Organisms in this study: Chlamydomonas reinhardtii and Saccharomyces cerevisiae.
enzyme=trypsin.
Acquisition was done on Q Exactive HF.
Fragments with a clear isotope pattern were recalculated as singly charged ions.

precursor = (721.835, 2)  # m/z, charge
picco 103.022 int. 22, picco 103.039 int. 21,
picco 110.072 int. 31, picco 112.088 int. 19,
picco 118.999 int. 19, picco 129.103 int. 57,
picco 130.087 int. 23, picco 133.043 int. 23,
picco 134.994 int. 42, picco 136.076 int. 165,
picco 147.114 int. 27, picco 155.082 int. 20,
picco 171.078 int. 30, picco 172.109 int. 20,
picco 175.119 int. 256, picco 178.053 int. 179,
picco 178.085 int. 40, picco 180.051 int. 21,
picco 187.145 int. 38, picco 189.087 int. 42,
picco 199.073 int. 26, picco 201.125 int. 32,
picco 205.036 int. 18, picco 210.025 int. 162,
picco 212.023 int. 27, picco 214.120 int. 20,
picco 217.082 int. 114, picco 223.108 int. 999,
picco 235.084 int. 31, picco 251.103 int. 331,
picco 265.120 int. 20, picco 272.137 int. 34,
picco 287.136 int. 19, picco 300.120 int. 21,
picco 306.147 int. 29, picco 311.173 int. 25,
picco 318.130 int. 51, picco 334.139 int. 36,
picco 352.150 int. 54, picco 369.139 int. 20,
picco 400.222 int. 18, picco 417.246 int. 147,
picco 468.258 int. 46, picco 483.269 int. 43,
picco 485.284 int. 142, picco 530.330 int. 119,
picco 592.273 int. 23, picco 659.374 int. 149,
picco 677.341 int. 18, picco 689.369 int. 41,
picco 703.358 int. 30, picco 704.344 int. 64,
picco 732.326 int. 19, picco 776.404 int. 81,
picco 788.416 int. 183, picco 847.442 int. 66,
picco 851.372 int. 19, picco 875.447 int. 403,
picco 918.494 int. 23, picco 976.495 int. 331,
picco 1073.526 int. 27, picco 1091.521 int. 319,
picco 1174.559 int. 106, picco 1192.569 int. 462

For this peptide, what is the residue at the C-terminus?
That is arginine (R).

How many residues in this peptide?
12 residues.

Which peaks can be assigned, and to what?
immonium R-NH3 112.088, immonium Y 136.076, int TS-H2O 171.078, y1 175.119, int TS 189.087, int TD-H2O 199.073, int TD 217.082, a2 223.108, b2 251.103, int YT 265.120, y2-NH3 287.136, int TDT-H2O 300.120, int TDT 318.130, b3-H2O 334.139, b3 352.150, y3-NH3 400.222, y3 417.246, y4 530.330, y5 659.374, y6 788.416, y7 875.447, y8 976.495, y9 1091.521, y10-H2O 1174.559, y10 1192.569

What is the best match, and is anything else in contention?
1) SYTDTSEEIIER - 99%

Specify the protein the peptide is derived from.
Myo-inositol transporter 1 (ITR1, P30605, Saccharomyces cerevisiae), residues 289 to 300.

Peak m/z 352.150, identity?
m/z 352.150 represents b3, namely the first 3 residues (SYT), charge 1+.

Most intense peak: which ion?
You are looking at a2 at m/z 223.108, which corresponds to the first 2 residues (SY), charge 1+, minus CO.